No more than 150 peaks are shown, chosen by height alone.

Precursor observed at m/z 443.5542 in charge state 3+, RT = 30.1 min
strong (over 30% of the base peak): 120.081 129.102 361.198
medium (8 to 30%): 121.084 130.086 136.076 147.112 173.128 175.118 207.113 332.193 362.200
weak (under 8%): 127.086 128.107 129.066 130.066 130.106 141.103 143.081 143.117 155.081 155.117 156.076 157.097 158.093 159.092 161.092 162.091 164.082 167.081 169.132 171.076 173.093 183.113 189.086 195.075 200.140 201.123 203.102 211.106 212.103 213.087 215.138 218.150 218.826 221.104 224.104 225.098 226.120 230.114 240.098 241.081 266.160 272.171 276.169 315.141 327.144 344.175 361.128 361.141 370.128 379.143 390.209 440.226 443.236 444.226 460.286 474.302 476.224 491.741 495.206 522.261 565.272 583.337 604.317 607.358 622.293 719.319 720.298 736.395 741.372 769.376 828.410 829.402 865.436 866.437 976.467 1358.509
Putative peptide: FSTQEEFKNAK
Assignment confidence: almost certain
Formula: C59H89N15O20 | Precursor mass error: -0.0 ppm | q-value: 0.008 | Measured neutral mass: 1327.641 Da
Peak annotations:
ion	m/z
immonium F	120.081
y1-H2O	129.102
y1	147.112
y3	332.193
y1-NH3	130.086
immonium F isotope	121.084
a2	207.113
y7	865.436
y2-NH3	201.123
y6	736.395
y2	218.150
y5	607.358
y4	460.286
y7 isotope	866.437
y1-H2O isotope	130.106
y8-NH3	976.467
int. FKN	390.209
y2-H2O	200.140

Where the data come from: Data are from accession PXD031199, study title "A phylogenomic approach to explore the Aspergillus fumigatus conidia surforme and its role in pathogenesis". Digested with trypsin. Acquisition was done on Q Exactive HF.